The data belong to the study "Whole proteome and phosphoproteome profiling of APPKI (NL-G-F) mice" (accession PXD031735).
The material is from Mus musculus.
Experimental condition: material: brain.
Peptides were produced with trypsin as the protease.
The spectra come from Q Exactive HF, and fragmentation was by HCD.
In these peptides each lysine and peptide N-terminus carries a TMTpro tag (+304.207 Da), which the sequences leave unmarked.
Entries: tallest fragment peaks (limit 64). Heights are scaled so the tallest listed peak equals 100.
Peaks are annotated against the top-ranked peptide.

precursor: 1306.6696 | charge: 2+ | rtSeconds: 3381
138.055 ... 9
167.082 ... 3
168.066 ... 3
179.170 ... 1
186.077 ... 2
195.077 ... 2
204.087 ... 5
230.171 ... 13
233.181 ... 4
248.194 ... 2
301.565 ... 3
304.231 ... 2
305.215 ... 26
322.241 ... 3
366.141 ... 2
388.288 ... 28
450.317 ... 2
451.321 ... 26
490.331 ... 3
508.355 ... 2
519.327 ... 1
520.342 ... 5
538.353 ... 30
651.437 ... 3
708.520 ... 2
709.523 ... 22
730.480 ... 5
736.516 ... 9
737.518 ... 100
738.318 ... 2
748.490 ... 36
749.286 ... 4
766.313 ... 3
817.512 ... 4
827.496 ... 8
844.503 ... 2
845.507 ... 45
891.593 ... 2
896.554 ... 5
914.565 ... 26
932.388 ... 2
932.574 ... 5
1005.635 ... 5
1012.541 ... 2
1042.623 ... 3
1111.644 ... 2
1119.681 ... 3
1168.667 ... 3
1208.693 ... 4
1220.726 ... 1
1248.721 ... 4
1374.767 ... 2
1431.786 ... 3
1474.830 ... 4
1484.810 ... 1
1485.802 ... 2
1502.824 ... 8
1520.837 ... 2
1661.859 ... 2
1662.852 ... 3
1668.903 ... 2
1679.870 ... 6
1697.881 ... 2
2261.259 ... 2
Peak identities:
  737.518 b1
  748.490 y4
  538.353 y2
  305.215 cleaved tag
  914.565 y6-H3PO4
  451.321 y1
  709.523 a1
  1502.824 b10-H3PO4
  730.480 y4-H2O
  1005.635 b4
  520.342 y2-H2O
  1248.721 b6
  817.512 y5-H3PO4
  1119.681 b5
  651.437 y3
  1431.786 b9-H3PO4
  1042.623 y8-H3PO4
  1374.767 b8-H3PO4
  1012.541 y6
  891.593 b3
  1220.726 a6
Proposed peptide: KPGNNEGS[+79.9663]GAPS[+79.9663]PLSK - 99%
Formula: C88[13C]21H183N23[15N]6O39P2
Calculated monoisotopic mass: 2611.3230 Da
Error: +0.6 ppm
From protein: Clathrin coat assembly protein AP180 (Snap91, Q61548)
Measured neutral mass: 2611.325 Da
Order taken from the database: P2-G3, G7-A10, P11-S12